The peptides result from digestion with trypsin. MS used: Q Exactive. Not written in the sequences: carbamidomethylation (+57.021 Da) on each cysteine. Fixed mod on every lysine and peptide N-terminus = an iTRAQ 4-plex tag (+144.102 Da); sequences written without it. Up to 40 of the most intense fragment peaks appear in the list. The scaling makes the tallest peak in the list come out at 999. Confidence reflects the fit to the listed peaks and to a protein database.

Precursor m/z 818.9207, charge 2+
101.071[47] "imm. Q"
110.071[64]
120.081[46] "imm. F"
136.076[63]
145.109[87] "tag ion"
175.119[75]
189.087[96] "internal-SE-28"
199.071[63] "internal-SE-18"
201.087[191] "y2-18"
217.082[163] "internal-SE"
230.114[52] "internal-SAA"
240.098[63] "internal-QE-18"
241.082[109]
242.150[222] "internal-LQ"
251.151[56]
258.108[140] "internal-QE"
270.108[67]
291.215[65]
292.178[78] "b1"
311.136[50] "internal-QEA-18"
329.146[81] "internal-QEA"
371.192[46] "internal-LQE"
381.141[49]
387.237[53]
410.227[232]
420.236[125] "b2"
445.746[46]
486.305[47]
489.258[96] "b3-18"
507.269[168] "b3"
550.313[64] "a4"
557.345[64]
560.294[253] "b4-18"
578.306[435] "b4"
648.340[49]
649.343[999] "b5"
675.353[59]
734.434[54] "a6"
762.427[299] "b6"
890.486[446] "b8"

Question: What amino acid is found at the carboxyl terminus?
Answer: A, alanine.

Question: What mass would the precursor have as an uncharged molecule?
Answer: Result 1635.827 Da; calc: (m/z − 1.00728) × 2.

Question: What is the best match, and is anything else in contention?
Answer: FQSAAIGALQEASEA [very high, 99%]

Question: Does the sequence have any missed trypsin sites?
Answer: Missed cleavages: none.

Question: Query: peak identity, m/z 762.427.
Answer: m/z: 762.427 | Ion: b6 | Description: the first 6 residues (FQSAAI), charge 1+

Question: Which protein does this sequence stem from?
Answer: Histone H3.3 (H3-3a, P84244), residues 85 to 99; the same sequence is also encoded elsewhere (other genes: 2).

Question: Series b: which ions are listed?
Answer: b1, b2, b3, b4, b5, b6 and b8.